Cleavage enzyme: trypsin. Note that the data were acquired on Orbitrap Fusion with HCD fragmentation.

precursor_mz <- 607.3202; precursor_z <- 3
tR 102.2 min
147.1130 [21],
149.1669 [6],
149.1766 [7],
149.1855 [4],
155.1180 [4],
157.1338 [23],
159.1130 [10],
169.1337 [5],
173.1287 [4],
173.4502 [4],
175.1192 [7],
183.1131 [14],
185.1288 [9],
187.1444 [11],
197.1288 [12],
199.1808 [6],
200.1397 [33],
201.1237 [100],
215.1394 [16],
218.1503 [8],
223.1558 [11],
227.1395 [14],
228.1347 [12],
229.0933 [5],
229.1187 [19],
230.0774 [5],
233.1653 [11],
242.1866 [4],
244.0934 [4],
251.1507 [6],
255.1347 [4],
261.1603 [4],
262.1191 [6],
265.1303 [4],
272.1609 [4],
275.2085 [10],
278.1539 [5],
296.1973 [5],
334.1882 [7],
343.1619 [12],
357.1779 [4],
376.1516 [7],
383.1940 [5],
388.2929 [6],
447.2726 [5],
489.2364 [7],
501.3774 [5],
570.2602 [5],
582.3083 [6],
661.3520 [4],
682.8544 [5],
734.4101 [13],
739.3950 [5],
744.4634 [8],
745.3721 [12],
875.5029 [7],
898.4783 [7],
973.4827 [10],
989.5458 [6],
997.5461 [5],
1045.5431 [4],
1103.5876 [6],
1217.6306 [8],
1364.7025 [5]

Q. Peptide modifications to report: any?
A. No, nothing to report.

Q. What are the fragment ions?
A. y1 at 147.11 | y2 at 275.21 | y3 at 388.29 | y4 at 501.38 | y6 at 744.46 | y7 at 875.50 | y8 at 989.55 | y9 at 1103.59 | y10 at 1217.63 | y11 at 1364.70 | y11++ at 682.85 | y12++ at 739.40 | b2 at 229.12 | b3 at 343.16 | a2 at 201.12 | int NEI at 357.18

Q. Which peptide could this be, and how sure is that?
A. DLNIFNNNMNEILKK
Est. probability: 0.99
Other contenders: none found

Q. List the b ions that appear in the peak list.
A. b2 and b3.